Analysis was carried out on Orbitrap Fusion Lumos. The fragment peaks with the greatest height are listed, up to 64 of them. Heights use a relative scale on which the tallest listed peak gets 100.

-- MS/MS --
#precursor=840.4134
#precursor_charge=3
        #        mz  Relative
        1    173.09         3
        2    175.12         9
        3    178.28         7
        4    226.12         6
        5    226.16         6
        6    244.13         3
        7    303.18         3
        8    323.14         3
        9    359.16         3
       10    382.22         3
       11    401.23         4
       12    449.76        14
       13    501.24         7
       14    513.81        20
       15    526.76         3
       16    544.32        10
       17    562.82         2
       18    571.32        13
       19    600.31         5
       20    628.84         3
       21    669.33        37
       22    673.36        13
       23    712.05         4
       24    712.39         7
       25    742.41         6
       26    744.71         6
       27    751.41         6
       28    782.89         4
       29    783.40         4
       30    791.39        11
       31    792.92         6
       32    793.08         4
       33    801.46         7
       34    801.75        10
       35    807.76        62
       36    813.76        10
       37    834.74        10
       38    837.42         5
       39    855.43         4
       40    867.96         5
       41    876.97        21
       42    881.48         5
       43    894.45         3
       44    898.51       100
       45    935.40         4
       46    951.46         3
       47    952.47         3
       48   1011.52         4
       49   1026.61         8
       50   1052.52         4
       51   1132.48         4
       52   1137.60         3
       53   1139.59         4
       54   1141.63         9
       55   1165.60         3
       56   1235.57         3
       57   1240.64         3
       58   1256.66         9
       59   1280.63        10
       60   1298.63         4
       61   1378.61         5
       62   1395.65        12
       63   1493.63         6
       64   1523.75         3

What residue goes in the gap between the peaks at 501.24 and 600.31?
The distance between the peaks is 99.07, which fits the residue mass of valine (V), 99.07.

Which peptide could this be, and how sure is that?
TADGRVS[Phospho]PAGGTLDDKPKEQLQR (prob. 99%)

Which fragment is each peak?
175.12 (y1) | 303.18 (y2) | 544.32 (y4) | 673.36 (y5) | 801.46 (y6) | 401.23 (y6++) | 898.51 (y7) | 449.76 (y7++) | 1026.61 (y8) | 513.81 (y8++) | 1141.63 (y9) | 571.32 (y9++) | 1256.66 (y10) | 628.84 (y10++) | 792.92 (y14++) | 876.97 (y16++) | 744.71 (y20+++) | 173.09 (b2) | 501.24 (b5) | 600.31 (b6) | 935.40 (b9) | 1378.61 (b14) | 1493.63 (b15) | 881.48 (y7-NH3) | 867.96 (y16-H2O++) | 669.33 (b7-H3PO4) | 837.42 (b9-H3PO4) | 894.45 (b10-H3PO4) | 951.46 (b11-H3PO4) | 1132.48 (b12-H2O) | 526.76 (b12-H3PO4++) | 1165.60 (b13-H3PO4) | 1280.63 (b14-H3PO4) | 1395.65 (b15-H3PO4) | 1523.75 (b16-H3PO4) | 807.76 (precursor-H3PO4+++) | 834.74 (precursor-NH3+++) | 226.12 (internal PAG) | 226.16 (internal KP) | 244.13 (internal DK) | 359.16 (internal DDK)